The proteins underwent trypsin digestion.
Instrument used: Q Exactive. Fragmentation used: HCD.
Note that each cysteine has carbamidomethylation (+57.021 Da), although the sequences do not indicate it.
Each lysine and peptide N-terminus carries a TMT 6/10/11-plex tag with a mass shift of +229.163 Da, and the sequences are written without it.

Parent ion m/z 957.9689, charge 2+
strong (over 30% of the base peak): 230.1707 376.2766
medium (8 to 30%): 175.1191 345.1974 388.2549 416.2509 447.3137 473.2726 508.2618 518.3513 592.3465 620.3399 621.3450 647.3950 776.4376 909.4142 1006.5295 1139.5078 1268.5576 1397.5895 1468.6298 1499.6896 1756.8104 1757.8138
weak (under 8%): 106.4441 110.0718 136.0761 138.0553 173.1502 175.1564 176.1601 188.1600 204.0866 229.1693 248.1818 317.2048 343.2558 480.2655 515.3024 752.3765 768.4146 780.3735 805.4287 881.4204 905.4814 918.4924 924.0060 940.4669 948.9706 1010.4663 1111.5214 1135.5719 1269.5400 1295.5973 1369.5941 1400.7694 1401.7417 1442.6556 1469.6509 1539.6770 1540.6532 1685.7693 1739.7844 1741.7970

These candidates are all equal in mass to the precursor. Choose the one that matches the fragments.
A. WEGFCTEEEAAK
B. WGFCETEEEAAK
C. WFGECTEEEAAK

B, that is, WGFCETEEEAAK. b and y ions with a match: 16 for A, 21 for B and 18 for C.

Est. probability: 99%
Peaks accounted for: 230.1707 cleaved tag | 376.2766 y1 | 388.2549 a1 | 416.2509 b1 | 447.3137 y2 | 473.2726 b2 | 518.3513 y3 | 592.3465 a3 | 620.3399 b3 | 647.3950 y4 | 752.3765 a4 | 776.4376 y5 | 780.3735 b4 | 881.4204 a5 | 905.4814 y6 | 909.4142 b5 | 948.9706 precursor-H2O(2+) | 1006.5295 y7 | 1010.4663 b6 | 1135.5719 y8 | 1139.5078 b7 | 1268.5576 b8 | 1295.5973 y9 | 1369.5941 a9 | 1397.5895 b9 | 1468.6298 b10 | 1499.6896 y11 | 1539.6770 b11